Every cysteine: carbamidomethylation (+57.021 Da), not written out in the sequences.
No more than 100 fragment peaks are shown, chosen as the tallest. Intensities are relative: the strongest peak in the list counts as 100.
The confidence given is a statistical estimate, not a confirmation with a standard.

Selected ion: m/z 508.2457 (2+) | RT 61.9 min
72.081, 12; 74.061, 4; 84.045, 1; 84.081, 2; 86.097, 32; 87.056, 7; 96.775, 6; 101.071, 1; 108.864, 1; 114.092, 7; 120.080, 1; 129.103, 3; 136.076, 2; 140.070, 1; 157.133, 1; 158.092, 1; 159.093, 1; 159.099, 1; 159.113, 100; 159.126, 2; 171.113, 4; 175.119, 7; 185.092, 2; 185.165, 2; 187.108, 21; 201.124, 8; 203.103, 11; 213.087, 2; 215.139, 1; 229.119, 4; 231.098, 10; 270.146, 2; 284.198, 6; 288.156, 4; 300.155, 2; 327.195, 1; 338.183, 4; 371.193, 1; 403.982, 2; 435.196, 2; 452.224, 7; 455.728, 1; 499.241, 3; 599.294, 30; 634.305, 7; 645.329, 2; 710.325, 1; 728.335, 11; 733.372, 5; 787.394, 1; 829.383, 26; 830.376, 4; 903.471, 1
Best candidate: SVTEFNYR
Confidence: 99%
Other possibilities: none found
Chemical formula: C45H66N12O15
Error: -0.2 ppm
Matched intensity: 73%
Bonds covered: 6 of 7
Protein: L-threonine dehydratase biosynthetic IlvA (ilvA, P04968)
Location: 363-370
Taxon: Escherichia coli
Ions assigned: y1 (175.119); y2 (338.183); y3 (452.224); y4 (599.294); y5 (728.335); y6 (829.383); b2 (187.108); b3 (288.156); y1-NH3 (158.092); y3-NH3 (435.196); y5-H2O (710.325); y7-H2O++ (455.728); b3-H2O (270.146); a2 (159.113); precursor-H2O++ (499.241); int(VT) (201.124); int(TE-CO) (203.103); int(TE-H2O) (213.087); int(TE) (231.098); immonium V (72.081); immonium T (74.061); immonium E-H2O (84.045); immonium N (87.056); immonium F (120.080); immonium Y (136.076)

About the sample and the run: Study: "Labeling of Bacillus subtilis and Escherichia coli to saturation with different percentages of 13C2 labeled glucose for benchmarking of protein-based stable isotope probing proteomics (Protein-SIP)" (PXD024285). The study covers Escherichia coli and Bacillus subtilis subsp. subtilis 6051-HGW. Recorded for this sample: strain: K12; material: cells; medium: M9 minimal medium with glucose; treatment: glucose-2-13C labeling; dose: 0% 13C2 glucose (natural abundance). Peptides were produced with trypsin as the protease. Fragment spectra were generated by HCD and measured on Q Exactive Plus.